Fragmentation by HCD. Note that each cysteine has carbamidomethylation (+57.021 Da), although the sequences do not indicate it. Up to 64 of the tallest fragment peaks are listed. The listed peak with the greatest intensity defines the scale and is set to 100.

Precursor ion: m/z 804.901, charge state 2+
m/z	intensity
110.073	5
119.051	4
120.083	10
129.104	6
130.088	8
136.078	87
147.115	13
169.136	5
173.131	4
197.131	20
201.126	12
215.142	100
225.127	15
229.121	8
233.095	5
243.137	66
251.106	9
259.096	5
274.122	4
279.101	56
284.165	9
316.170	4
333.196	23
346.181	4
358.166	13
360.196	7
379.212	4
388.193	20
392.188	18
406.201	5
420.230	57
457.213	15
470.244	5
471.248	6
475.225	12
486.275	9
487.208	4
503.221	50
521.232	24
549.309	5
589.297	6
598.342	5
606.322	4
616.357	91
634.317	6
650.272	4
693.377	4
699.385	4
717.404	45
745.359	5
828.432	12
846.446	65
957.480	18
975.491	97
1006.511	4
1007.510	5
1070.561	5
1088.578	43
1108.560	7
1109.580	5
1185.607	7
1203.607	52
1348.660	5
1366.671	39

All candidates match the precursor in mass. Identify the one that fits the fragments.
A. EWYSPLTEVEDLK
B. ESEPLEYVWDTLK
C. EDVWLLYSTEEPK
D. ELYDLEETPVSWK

D.

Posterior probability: 0.99
Interpreted peaks: 129.104 y1-H2O | 130.088 y1-NH3 | 136.078 imm. Y | 147.115 y1 | 169.136 int(PV-CO) | 197.131 int(PV) | 201.126 int(DL-CO) | 215.142 a2 | 225.127 b2-H2O | 229.121 int(DL) | 243.137 b2 | 251.106 int(YD-CO) | 259.096 int(EE) | 274.122 int(SW) | 279.101 int(YD) | 284.165 int(PVS) | 316.170 y2-NH3 | 333.196 y2 | 358.166 int(DLE) | 388.193 b3-H2O | 392.188 int(LYD) | 406.201 b3 | 420.230 y3 | 470.244 int(PVSW) | 487.208 int(DLEE) | 503.221 b4-H2O | 521.232 b4 | 598.342 y5-H2O | 606.322 a5 | 616.357 y5 | 634.317 b5 | 699.385 y6-H2O | 717.404 y6 | 828.432 y7-H2O | 846.446 y7 | 957.480 y8-H2O | 975.491 y8 | 1070.561 y9-H2O | 1088.578 y9 | 1203.607 y10 | 1348.660 y11-H2O | 1366.671 y11